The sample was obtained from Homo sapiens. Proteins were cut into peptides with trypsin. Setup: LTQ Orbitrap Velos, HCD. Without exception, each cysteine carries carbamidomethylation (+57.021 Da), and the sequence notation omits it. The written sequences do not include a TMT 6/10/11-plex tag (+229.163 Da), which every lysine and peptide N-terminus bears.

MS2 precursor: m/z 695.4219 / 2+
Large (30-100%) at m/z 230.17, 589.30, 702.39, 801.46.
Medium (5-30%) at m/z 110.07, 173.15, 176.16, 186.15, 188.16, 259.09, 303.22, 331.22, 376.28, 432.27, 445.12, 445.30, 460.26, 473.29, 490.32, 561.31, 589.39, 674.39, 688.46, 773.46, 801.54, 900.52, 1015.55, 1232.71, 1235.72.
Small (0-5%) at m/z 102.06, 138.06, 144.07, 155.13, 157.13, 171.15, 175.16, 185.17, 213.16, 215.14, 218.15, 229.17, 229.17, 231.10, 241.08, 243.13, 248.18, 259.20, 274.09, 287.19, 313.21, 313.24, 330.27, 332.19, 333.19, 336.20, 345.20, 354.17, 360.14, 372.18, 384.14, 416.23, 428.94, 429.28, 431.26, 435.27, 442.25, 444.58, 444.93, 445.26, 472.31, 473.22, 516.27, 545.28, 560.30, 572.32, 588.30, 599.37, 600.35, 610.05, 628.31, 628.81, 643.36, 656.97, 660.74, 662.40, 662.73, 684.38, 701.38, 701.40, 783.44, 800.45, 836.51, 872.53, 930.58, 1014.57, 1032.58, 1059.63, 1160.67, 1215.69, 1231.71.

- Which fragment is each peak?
  376.28 = y1 | 490.32 = y2 | 589.39 = y3 | 688.46 = y4 | 801.54 = y5 | 930.58 = y6 | 1059.63 = y7 | 331.22 = b1 | 460.26 = b2 | 589.30 = b3 | 702.39 = b4 | 801.46 = b5 | 900.52 = b6 | 1014.57 = b7 | 472.31 = y2-H2O | 473.29 = y2-NH3 | 442.25 = b2-H2O | 684.38 = b4-H2O | 783.44 = b5-H2O | 303.22 = a1 | 432.27 = a2 | 561.31 = a3 | 674.39 = a4 | 773.46 = a5 | 872.53 = a6 | 185.17 = int(LV-CO) | 213.16 = int(LV) | 215.14 = int(EL-CO) | 231.10 = int(EE-CO) | 241.08 = int(EE-H2O) | 243.13 = int(EL) | 259.09 = int(EE) | 354.17 = int(EEL-H2O) | 372.18 = int(EEL) | 102.06 = imm(E) | 230.17 = intact tag

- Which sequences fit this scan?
  TEELVVNK
ID confidence: 99%